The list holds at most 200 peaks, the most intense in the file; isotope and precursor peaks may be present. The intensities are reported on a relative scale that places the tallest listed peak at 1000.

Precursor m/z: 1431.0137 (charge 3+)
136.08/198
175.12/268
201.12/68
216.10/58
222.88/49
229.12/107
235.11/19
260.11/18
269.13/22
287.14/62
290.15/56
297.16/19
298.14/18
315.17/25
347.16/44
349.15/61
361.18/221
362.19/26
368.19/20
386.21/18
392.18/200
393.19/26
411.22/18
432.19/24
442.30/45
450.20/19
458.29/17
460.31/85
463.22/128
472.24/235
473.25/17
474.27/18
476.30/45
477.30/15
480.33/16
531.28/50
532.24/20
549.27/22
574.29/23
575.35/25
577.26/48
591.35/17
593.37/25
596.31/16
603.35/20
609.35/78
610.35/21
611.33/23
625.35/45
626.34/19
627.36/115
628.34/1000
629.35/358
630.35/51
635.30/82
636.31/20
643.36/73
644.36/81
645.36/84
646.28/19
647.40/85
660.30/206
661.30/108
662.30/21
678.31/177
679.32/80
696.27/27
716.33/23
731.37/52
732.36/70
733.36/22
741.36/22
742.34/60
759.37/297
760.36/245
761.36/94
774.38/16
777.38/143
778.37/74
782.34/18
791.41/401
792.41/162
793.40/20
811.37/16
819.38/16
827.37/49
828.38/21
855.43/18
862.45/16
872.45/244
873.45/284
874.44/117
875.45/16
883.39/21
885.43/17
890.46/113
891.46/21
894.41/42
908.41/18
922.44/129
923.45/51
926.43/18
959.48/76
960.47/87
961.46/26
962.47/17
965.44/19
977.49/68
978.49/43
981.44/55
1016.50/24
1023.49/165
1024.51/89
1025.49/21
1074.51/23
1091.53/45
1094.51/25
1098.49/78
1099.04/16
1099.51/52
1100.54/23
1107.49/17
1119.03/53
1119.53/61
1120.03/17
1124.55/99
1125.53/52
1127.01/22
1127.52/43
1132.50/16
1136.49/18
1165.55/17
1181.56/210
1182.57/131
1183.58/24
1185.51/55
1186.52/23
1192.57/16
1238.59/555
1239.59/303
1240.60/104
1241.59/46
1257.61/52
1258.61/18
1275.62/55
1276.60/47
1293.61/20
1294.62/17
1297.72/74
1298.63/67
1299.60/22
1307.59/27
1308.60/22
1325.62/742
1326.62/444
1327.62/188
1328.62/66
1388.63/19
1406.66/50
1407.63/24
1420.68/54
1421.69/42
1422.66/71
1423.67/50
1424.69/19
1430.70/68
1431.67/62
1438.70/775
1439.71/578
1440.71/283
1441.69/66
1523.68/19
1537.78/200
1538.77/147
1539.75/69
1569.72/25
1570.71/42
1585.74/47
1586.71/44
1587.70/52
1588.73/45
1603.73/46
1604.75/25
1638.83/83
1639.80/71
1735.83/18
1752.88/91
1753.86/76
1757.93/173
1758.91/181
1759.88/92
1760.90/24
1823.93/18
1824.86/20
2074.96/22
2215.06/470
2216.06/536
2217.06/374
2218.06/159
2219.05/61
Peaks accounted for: 175.12 y1, 290.15 y2, 361.18 y3, 474.27 y4, 628.34 y6, 791.41 y7, 922.44 y8, 1023.49 y9, 1124.55 y10, 1181.56 y11, 1238.59 y12, 1325.62 y13, 1438.70 y14, 1537.78 y15, 1638.83 y16, 1752.88 y17, 2215.06 y21, 235.11 b4++, 774.38 y7-NH3, 1420.68 y14-H2O, 1735.83 y17-NH3, 1099.04 y21-H2O++, 201.12 int(SI), 216.10 int(NT), 229.12 int(DI), 269.13 int(ANT-H2O), 287.14 int(ANT), 297.16 int(NTV-H2O), 315.17 int(NTV), 349.15 int(YAN), 386.21 int(ANTV), 392.18 int(DLY), 450.20 int(YANT), 463.22 int(FN[Deamidated]SI), 136.08 imm Y, 362.19 y3 isotope, 393.19 int(DLY) isotope, 629.35 y6 isotope, 630.35 y6 2nd isotope, 792.41 y7 isotope, 923.45 y8 isotope, 1024.51 y9 isotope, 1182.57 y11 isotope, 1183.58 y11 2nd isotope, 1239.59 y12 isotope, 1240.60 y12 2nd isotope, 1241.59 y12 3rd isotope, 1326.62 y13 isotope, 1327.62 y13 2nd isotope, 1328.62 y13 3rd isotope, 1421.69 y14-H2O isotope, 1439.71 y14 isotope, 1440.71 y14 2nd isotope, 1538.77 y15 isotope, 2216.06 y21 isotope, 2217.06 y21 2nd isotope, 2218.06 y21 3rd isotope
Proposed sequence: HETTFN[Deamidated]SIMKC[Carbamidomethyl]DVDIRKDLYANTVLSGGTTMYPGIADR (prob. 40%); or HETTFNSIMKC[Carbamidomethyl]DVDIRKDLYAN[Deamidated]TVLSGGTTMYPGIADR (prob. 30%); or HETTFNSIMKC[Carbamidomethyl]DVDIRKDLYANTVLSGGTTMYPGIADR picked at isotope +1 (prob. 15%)

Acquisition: Source organism: Homo sapiens. The fragmentation method was HCD.